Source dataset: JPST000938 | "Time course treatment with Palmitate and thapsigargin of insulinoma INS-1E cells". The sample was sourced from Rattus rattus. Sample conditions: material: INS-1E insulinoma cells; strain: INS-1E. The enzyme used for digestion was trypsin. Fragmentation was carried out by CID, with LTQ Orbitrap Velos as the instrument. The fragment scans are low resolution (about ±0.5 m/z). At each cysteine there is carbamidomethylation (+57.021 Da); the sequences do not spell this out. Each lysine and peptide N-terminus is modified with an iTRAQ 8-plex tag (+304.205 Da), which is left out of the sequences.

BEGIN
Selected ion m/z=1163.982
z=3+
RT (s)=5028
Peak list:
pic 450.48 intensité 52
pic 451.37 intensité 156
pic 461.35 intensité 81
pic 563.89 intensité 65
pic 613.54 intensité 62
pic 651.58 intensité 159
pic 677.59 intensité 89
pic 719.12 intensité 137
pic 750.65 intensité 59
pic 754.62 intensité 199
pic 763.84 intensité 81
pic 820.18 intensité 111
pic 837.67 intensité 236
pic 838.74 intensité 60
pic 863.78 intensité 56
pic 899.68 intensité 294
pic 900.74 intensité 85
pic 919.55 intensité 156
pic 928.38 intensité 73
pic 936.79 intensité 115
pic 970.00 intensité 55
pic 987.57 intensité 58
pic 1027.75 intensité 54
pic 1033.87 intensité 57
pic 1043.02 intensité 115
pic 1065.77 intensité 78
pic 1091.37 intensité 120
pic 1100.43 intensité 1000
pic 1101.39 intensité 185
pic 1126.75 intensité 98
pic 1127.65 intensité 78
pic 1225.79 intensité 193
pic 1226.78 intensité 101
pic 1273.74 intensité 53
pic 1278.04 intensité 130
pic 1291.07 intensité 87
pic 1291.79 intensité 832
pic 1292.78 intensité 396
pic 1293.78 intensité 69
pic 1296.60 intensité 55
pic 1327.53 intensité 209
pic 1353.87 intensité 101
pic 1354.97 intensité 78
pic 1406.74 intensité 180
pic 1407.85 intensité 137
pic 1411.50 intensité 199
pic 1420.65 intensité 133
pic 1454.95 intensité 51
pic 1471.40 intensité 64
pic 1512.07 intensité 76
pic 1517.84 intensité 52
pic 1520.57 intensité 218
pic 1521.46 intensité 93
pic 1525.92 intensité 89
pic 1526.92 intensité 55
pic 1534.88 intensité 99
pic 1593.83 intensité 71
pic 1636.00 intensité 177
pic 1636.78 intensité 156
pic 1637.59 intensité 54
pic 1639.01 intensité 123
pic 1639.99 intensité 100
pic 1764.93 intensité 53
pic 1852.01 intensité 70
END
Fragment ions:
451.37: y1
651.58: y3
750.65: y4
837.67: y5
936.79: y6
1065.77: y7
1291.79: y9
1406.74: y10
1534.88: y11
1636.00: y12
1764.93: y13
1852.01: y14
1296.60: y21++
461.35: b1
899.68: b5
450.48: b5++
1027.75: b6
1126.75: b7
563.89: b7++
1225.79: b8
613.54: b8++
677.59: b9++
1454.95: b10
1525.92: b11
763.84: b11++
1639.01: b12
820.18: b12++
863.78: b13++
928.38: b14++
1043.02: b16++
1100.43: b17++
1278.04: b20++
1327.53: b21++
1420.65: b23++
1520.57: b25++
1273.74: y9-H2O
1517.84: y11-NH3
1033.87: b16-H2O++
1091.37: b17-H2O++
1411.50: b23-H2O++
1353.87: b9 or y22++
838.74: y5 M+1
900.74: b5 M+1
1127.65: b7 M+1
1226.78: b8 M+1
1292.78: y9 M+1
1407.85: y10 M+1
1526.92: b11 M+1
1639.99: b12 M+1
Rank 1: RPLIDQVVQTALSETQDPEEVSVTVK
Confidence: 99%
Close rivals: nothing close
Mods: only the fixed ones
Calculated mass: 3488.9188 Da
Matched intensity: 82%
Bond coverage: 20 of 25
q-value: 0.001
Source protein: Clathrin heavy chain 1 (Cltc, P11442)
Position in protein: 968-993
Residues the ladder does not order: P2-D5, P18-E19, T24-V25